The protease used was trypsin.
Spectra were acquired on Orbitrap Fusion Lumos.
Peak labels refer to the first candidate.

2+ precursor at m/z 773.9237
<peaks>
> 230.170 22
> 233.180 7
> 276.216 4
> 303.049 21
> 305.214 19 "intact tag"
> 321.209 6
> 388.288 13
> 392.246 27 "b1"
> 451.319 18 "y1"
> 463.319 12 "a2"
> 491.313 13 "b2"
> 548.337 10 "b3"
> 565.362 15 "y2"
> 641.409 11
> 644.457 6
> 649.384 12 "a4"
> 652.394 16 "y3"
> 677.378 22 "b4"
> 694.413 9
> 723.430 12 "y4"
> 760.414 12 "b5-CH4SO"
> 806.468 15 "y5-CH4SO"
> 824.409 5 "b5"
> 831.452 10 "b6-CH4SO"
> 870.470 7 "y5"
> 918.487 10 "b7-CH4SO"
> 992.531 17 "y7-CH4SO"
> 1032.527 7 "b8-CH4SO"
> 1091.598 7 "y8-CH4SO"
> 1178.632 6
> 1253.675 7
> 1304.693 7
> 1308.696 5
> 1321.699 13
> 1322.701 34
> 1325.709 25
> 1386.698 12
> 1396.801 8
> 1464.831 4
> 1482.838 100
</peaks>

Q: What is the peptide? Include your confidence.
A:
* [TMTpro]-SVGEM[Oxidation]ASNK[TMTpro]	high, 99%

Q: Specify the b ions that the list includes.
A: b1, b2, b3, b4 and b5.

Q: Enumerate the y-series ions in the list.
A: y1, y2, y3, y4 and y5.